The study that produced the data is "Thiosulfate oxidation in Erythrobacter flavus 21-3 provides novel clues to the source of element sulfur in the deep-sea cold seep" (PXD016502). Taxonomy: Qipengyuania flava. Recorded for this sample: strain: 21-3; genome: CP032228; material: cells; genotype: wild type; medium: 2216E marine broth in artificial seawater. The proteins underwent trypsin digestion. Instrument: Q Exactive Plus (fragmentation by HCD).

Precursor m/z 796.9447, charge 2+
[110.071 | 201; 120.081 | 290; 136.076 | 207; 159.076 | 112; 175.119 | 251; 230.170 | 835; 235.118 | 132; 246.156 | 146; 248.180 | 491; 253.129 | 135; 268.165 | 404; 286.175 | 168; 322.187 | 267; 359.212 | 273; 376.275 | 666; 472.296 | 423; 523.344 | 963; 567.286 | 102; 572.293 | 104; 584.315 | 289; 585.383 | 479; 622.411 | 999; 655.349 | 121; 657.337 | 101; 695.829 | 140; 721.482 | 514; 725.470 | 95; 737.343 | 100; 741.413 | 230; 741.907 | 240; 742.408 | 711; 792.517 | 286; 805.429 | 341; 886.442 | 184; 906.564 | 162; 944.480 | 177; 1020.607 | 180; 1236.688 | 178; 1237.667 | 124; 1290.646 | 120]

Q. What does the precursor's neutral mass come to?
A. Take the m/z, subtract 1.00728, multiply what remains by 2, and you get 1591.875 Da.

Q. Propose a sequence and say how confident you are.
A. ATLASENNAVVFK[+229.1629] (confidence 0.99)

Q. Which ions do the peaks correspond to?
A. 120.081: imm F, 159.076: int. AS, 230.170: tag ion, 268.165: b3-H2O, 286.175: b3, 376.275: y1, 523.344: y2, 622.411: y3, 721.482: y4, 792.517: y5, 906.564: y6, 1020.607: y7, 1236.688: y9

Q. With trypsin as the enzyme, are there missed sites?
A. No site was missed.

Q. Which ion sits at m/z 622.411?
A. What appears at m/z 622.411 is y3, namely the last 3 residues (VFK), charge 1+.

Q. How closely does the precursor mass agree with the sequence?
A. Error -1.5 ppm vs. calculated m/z 796.9459.